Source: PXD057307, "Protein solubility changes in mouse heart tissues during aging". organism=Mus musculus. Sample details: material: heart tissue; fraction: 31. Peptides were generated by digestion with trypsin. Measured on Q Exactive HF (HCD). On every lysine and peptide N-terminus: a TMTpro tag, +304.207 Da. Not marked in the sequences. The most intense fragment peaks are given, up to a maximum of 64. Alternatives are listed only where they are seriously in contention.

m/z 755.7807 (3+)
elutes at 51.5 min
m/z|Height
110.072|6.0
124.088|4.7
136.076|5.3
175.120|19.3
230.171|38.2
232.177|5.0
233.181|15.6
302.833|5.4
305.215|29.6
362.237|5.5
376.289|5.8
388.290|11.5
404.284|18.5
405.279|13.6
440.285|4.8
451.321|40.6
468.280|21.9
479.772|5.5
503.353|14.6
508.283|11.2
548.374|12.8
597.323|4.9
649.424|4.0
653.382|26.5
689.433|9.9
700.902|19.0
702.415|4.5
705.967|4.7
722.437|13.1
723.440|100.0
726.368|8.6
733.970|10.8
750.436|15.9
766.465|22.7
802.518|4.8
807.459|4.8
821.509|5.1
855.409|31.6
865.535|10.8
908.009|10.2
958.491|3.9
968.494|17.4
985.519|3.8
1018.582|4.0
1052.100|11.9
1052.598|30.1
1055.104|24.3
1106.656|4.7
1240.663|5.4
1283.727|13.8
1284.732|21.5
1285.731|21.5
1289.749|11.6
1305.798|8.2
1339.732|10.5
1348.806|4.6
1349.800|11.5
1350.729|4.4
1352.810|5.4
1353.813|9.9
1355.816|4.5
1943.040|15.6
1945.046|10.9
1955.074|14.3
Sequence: YEEEIKVLSDK
Conf.: almost certain, 99%
Mods: only the fixed ones | Chemical formula: C84[13C]21H172N16[15N]6O31 | Theoretical neutral mass: 2264.3085 Da | Precursor error: +5.2 ppm | Explained intensity: 32% | Bond coverage: 9 of 10 | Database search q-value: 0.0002 | Protein: Tropomyosin alpha-1 chain (Tpm1, P58771) | Neutral mass: 2264.320 Da
Assignments: 451.321 (y_1) | 653.382 (y_3) | 766.465 (y_4) | 865.535 (y_5) | 649.424 (y_6 2+) | 705.967 (y_7 2+) | 468.280 (b_1) | 597.323 (b_2) | 726.368 (b_3) | 855.409 (b_4) | 968.494 (b_5) | 700.902 (b_6 2+) | 750.436 (b_7 2+) | 908.009 (b_10 2+) | 440.285 (a_1) | 136.076 (imm(Y)) | 305.215 (tag ion)